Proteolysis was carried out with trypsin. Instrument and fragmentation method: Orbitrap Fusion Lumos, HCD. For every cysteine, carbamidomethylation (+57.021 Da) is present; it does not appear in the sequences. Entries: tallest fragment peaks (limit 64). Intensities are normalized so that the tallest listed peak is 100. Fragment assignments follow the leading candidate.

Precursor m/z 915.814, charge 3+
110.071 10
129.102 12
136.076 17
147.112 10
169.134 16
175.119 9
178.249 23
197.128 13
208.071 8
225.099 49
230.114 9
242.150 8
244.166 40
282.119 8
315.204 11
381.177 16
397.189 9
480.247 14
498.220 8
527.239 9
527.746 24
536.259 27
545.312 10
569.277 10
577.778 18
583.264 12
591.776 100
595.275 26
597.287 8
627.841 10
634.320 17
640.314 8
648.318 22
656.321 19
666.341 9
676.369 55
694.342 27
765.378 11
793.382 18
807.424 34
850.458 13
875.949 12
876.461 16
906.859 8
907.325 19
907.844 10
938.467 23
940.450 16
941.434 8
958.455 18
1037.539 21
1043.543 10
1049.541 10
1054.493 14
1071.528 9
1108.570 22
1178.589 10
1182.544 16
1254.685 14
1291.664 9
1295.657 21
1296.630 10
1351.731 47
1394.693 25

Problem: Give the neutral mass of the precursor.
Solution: By the relation M = (m/z − 1.00728) × 3, M is 2744.420 Da.

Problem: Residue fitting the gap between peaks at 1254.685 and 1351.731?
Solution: Observed 97.046, residue mass 97.053, matched to proline (P).

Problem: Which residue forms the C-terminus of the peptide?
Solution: K (lysine).

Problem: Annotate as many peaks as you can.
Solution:
- b10++, 591.776
- y13++, 676.369
- b2+, 225.099
- y13+, 1351.731
- y2+, 244.166
- PPADVD internal, 595.275
- b12+, 1394.693
- b9++, 527.746
- b11++, 648.318
- b6+, 656.321
- b7+, 793.382
- PPAD internal, 381.177
- b10+, 1182.544
- VP-CO internal, 169.134
- b8+, 940.450
- y12+, 1254.685
- b9+, 1054.493
- PPADV internal, 480.247
- VP internal, 197.128
- b10-NH3++, 583.264
- y1-H2O+, 129.102
- y3+, 315.204
- a7+, 765.378
- imm H, 110.071
- y1+, 147.112
- y12++, 627.841
- y5+, 545.312
- HFNQ internal, 527.239
- b7++, 397.189
- PADVDV internal, 597.287
- PADVD internal, 498.220
- QI internal, 242.150
- b3+, 282.119

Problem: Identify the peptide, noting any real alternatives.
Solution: SHGFNIHFNQIVPPADVDVIMVAPK, probability 99%

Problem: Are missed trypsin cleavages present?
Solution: None.

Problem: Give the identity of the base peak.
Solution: m/z: 591.776 | Ion: b10++ | Description: the first 10 residues (SHGFNIHFNQ), charge 2+

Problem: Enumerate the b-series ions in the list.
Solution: b2, b3, b6, b7, b8, b9, b10, b11 and b12.

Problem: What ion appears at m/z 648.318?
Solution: m/z 648.318 is labelled b11++, which refers to the first 11 residues (SHGFNIHFNQI), charge 2+.